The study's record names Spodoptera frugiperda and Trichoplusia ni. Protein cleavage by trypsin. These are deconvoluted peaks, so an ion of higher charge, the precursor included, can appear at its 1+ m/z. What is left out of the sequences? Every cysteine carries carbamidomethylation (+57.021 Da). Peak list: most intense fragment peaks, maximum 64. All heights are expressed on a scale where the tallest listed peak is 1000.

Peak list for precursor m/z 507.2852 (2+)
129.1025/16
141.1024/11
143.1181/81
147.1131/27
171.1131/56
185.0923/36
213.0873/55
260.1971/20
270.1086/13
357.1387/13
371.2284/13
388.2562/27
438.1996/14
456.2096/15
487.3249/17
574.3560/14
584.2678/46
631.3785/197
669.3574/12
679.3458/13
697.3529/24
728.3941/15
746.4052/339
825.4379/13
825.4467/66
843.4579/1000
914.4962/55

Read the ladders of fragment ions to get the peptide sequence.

For the precursor at m/z 507.2852 in charge state 2+, the neutral mass is 1012.556 Da.

y-ion ladder, read starting at the C-terminus, from H2O plus a proton (19.018):
y1 147.1131: +128.0953 = K
y2 260.1971: +113.0840 = L/I
y3 388.2562: +128.0591 = Q
y4 487.3249: +99.0687 = V
y5 574.3560: +87.0311 = S
y6 631.3785: +57.0225 = G
y7 746.4052: +115.0267 = D
y8 843.4579: +97.0527 = P
y9 914.4962: +71.0383 = A
Beyond the last y ion, up to the whole peptide (MH+): 99.07 = V

Answer: the peptide is VAPDGSVQLK, with calculated mass 1012.555 Da. Caveat: nothing in these steps tells L from I.

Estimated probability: 99%
What each peak is:
mz,ion
843.4579,y8
746.4052,y7
631.3785,y6
143.1181,a2
825.4467,y8-H2O
171.1131,b2
914.4962,y9
213.0873,internal PD
584.2678,internal PDGSVQ
185.0923,internal PD-CO
388.2562,y3
147.1131,y1
260.1971,y2
487.3249,y4
129.1025,y1-H2O
456.2096,internal PDGSV
728.3941,y7-H2O
574.3560,y5
270.1086,internal PDG
371.2284,y3-NH3
357.1387,internal PDGS